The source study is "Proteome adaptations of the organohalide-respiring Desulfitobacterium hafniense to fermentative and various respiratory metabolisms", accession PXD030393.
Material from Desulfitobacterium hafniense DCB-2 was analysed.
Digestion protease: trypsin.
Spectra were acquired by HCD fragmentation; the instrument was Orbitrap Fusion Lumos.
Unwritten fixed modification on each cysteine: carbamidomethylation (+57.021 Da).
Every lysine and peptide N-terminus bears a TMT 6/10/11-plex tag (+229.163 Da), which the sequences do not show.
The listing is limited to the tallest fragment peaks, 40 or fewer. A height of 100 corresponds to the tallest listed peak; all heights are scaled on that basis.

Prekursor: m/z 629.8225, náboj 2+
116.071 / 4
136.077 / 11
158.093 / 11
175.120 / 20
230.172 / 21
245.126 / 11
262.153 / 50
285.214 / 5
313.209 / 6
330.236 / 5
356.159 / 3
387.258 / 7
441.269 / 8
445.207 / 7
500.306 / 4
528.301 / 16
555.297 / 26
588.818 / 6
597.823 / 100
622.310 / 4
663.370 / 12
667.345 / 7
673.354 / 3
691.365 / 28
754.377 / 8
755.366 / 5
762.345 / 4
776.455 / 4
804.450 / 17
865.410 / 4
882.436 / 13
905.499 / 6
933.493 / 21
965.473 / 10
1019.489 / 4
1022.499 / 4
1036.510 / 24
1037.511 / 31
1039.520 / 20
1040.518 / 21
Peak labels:
175.12  y1+
262.15  y2+
667.35  y5+
754.38  y6+
882.44  y7+
755.37  b4+
158.09  y1-NH3+
245.13  y2-NH3+
865.41  y7-NH3+
441.27  b2-CH4SO+
528.30  b3-CH4SO+
691.37  b4-CH4SO+
804.45  b5-CH4SO+
933.49  b6-CH4SO+
597.82  p-CH4SO++
136.08  imm. Y
230.17  cleaved tag
Assignment: M[Oxidation]QSYLESR, firm
Molecular formula: C50[13C]4H88N13[15N]O18S; Theoretical neutral mass: 1257.6226 Da; Precursor error: +6.2 ppm; Matched intensity: 61%; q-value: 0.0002; Protein's organism: Desulfitobacterium hafniense; Residues the ladder does not order: L5-E6